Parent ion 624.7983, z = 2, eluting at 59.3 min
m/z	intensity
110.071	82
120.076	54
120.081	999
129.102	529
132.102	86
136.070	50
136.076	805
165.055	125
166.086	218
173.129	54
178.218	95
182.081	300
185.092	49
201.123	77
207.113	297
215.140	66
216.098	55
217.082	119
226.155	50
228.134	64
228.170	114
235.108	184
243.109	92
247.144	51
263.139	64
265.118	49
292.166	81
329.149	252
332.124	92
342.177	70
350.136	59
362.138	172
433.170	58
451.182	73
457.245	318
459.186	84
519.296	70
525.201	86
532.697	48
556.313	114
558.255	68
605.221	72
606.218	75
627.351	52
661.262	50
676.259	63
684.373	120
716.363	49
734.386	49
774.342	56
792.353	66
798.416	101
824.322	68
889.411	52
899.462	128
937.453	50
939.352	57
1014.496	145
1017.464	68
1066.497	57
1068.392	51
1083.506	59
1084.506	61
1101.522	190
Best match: FSDTNGAVKYF
Match confidence: near certain
Bonds covered: 10 of 10
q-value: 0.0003
Protein: Receptor-type tyrosine-protein phosphatase beta (PTPRB, P23467)
Protein positions: 1478-1488
Species: Homo sapiens
Precursor neutral mass: 1247.582 Da
Ions assigned:
120.081: F immonium
136.076: Y immonium
166.086: y1
207.113: a2
216.098: int. TN
217.082: int. DT
228.134: int. GAV
228.170: int. VK
235.108: b2
243.109: int. NGA
292.166: int. KY
329.149: y2
332.124: b3-H2O
342.177: int. NGAV
350.136: b3
433.170: b4-H2O
451.182: b4
457.245: y3
556.313: y4
605.221: b6-NH3
627.351: y5
676.259: b7-NH3
684.373: y6
774.342: b8-H2O
792.353: b8
798.416: y7
899.462: y8
1014.496: y9
1083.506: b10
1084.506: b10 iso1
1101.522: y10

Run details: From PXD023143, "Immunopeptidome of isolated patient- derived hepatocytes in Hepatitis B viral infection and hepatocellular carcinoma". This sample is of Homo sapiens origin. No protease step here; the peptides were measured undigested. Recorded with HCD fragmentation (instrument: Orbitrap Fusion Lumos).